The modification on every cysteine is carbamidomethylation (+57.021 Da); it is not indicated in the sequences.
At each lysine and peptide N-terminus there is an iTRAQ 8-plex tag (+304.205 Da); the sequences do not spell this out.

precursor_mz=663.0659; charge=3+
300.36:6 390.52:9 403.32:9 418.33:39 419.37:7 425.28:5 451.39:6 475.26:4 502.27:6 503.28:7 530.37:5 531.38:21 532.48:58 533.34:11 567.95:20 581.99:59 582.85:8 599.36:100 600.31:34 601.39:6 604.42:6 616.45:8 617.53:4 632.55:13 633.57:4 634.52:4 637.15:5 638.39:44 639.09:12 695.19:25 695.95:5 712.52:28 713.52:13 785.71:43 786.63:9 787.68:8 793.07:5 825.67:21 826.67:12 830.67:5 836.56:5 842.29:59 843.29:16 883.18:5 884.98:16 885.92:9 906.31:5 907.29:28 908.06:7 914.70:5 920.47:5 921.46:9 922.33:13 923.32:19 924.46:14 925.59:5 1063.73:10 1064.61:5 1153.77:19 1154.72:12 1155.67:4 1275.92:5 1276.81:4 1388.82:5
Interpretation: ILEPGLNVLIPVLDR + a sodium ion in place of a proton (+21.982 Da) (site open)
Probability correct: 0.90
Precursor neutral mass: 1986.176 Da
Annotated peaks:
m/z 300.36: y5 2+
m/z 403.32: y3
m/z 418.33: b1
m/z 419.37: b1 13C
m/z 502.27: y4
m/z 531.38: b2
m/z 532.48: b7 2+
m/z 581.99: b8 2+
m/z 599.36: y5
m/z 600.31: y5 13C
m/z 638.39: b9 2+
m/z 695.19: b10 2+
m/z 712.52: y6
m/z 713.52: y6 13C
m/z 785.71: y14 2+
m/z 793.07: b12 2+
m/z 825.67: y7
m/z 826.67: y7 13C
m/z 836.56: b5
m/z 907.29: b14 2+
m/z 1063.73: b7
m/z 1064.61: b7 13C
m/z 1275.92: b9
m/z 1276.81: b9 13C
m/z 1388.82: b10

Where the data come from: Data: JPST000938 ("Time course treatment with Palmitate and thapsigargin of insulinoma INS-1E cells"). This one is from Rattus rattus. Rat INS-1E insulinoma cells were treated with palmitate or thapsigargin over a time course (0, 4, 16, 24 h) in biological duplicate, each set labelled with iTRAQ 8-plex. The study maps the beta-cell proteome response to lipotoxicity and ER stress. Sample details: material: INS-1E insulinoma cells; strain: INS-1E. Protease: trypsin. Run on LTQ Orbitrap Velos, fragmented with CID. Fragment tolerance: 0.5 m/z.